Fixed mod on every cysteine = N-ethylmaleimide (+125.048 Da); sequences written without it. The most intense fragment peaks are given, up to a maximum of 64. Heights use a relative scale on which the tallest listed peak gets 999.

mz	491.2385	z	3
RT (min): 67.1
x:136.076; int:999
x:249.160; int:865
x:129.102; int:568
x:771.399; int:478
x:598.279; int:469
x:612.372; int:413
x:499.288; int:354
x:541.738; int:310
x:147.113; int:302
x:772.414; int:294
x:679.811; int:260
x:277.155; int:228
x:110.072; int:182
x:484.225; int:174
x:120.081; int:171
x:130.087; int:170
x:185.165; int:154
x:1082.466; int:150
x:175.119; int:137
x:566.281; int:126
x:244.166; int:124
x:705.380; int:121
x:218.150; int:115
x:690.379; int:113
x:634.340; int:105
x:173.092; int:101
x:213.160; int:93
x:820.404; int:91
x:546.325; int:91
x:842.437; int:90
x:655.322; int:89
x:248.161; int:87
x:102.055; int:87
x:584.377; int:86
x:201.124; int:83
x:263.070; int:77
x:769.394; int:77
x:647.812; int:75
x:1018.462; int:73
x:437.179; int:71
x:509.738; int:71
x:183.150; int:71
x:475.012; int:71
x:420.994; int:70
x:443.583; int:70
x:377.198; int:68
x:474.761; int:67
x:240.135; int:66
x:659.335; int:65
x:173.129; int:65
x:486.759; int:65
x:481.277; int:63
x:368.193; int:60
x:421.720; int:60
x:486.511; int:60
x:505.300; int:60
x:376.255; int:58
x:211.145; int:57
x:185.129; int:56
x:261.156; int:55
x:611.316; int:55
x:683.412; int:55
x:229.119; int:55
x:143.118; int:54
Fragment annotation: y1 at 147.113; y2 at 248.161; y3 at 376.255; y4 at 505.300; y5 at 634.340; y6 at 705.380; y7 at 820.404; y8^2+ at 484.225; y9 at 1082.466; y9^2+ at 541.738; y10^2+ at 598.279; y11^2+ at 679.811; b2 at 277.155; y1-H2O at 129.102; y1-NH3 at 130.087; y9-CH4SO at 1018.462; y9-CH4SO^2+ at 509.738; y10-CH4SO^2+ at 566.281; y11-CH4SO^2+ at 647.812; a2 at 249.160; ID-CO internal at 201.124; ID internal at 229.119; DM(ox) internal at 263.070; Imm-E at 102.055; Imm-Y at 136.076
Ranked matches:
1. LYIDM(ox)DAEEKTK - 0.99
PTMs: oxidation on M5
Mass error: +1.7 ppm
Matched intensity: 56%
Cleavages seen: 11 of 11
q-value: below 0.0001
Observed mass: 1470.694 Da
Stretches of unproven order: none

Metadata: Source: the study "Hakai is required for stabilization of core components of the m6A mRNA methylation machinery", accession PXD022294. Sample: Drosophila melanogaster. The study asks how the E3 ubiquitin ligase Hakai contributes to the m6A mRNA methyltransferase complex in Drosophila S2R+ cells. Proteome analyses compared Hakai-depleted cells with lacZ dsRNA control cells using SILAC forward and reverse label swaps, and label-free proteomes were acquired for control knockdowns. The sample: strain: S2R+; material: cells; genotype: control knockdown (lacZ dsRNA). Digested with trypsin. Spectra from Q Exactive Plus, fragmentation method HCD.